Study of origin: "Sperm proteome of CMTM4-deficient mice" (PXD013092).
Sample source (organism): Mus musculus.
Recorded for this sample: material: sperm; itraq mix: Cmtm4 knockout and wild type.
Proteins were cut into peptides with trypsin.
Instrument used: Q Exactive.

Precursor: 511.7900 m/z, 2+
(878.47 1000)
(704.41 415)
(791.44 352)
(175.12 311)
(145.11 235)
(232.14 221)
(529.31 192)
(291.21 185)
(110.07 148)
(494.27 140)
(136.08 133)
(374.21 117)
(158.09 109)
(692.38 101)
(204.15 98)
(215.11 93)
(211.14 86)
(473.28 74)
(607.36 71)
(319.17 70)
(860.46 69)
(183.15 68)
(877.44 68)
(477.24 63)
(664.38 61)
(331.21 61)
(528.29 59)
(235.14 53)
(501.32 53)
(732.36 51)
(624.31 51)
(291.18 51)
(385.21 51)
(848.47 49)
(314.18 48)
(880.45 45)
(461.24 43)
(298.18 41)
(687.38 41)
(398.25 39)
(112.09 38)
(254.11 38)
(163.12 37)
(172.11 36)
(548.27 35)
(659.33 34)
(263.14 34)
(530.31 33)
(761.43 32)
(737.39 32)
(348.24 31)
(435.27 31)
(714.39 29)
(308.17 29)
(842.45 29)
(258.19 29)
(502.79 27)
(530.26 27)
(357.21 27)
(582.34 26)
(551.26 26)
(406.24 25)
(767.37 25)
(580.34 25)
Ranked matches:
  (+144.10)-SSPIYVGR	very high, 99%
Modified residues: an iTRAQ 4-plex tag on the N-terminus; Precursor error: -2.3 ppm; Matched intensity: 58%; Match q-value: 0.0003; From protein: Protein-glutamine gamma-glutamyltransferase 2 (Tgm2, P21981); Location: 215-222; Species: Mus musculus
Ions assigned: R-NH3 immonium 112.09 | Y immonium 136.08 | whole tag 145.11 | y1-NH3 158.09 | y1 175.12 | int. PI-CO 183.15 | a1 204.15 | int. PI 211.14 | y2-NH3 215.11 | b1 232.14 | int. YV-CO 235.14 | int. YV 263.14 | a2 291.18 | int. SPI 298.18 | y3-NH3 314.18 | b2 319.17 | y3 331.21 | int. PIY 374.21 | int. SPIY 461.24 | y4-NH3 477.24 | y4 494.27 | a4 501.32 | p-H2O^2 502.79 | b4 529.31 | y5 607.36 | a5 664.38 | y6-NH3 687.38 | b5 692.38 | y6 704.41 | b6 791.44 | b7 848.47